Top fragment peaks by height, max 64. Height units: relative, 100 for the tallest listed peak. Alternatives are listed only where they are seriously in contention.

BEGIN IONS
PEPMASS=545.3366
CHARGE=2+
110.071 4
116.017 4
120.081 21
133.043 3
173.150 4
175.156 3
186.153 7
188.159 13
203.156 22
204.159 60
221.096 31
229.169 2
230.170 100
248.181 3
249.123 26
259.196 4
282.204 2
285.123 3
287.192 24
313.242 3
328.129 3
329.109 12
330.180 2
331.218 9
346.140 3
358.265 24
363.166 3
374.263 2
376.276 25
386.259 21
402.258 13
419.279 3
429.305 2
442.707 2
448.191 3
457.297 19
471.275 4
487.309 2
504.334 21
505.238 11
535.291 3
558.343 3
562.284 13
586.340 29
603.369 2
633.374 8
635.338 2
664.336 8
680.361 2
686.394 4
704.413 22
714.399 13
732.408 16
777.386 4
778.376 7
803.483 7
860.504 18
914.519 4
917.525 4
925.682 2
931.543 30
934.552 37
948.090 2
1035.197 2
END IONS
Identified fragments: 376.276 = y1 +K[TMT6plex], 504.334 = y3 +GA, 633.374 = y4 +E, 704.413 = y5 +A, 803.483 = y6 +V, 287.192 = b1 +[TMT6plex]-G, 386.259 = b2 +V, 457.297 = b3 +A, 586.340 = b4 +E, 714.399 = b6 +GA, 487.309 = y3-17, 259.196 = a1, 358.265 = a2, 429.305 = a3, 558.343 = a4, 230.170 = intact tag
Best match: [TMT6plex]-GVAEGAK[TMT6plex] (95%)
Chemical formula: C42[13C]8H86N10[15N]2O14 | Theoretical neutral mass: 1088.6596 Da | Precursor error: -0.8 ppm | Cleavages seen: 5 of 6 | From protein: Retinal dehydrogenase 2 (ALDH1A2, O94788) | Specificity: one end was not made by the enzyme

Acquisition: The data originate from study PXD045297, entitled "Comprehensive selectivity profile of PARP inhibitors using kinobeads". organism=Homo sapiens. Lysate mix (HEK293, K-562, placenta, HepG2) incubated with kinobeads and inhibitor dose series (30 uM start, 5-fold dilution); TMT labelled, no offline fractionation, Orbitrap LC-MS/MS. Sample details: material: lysate mix of HEK293, K-562, HepG2 cells and placenta; method: kinobeads pull-down, TMT labelled. Protease: trypsin.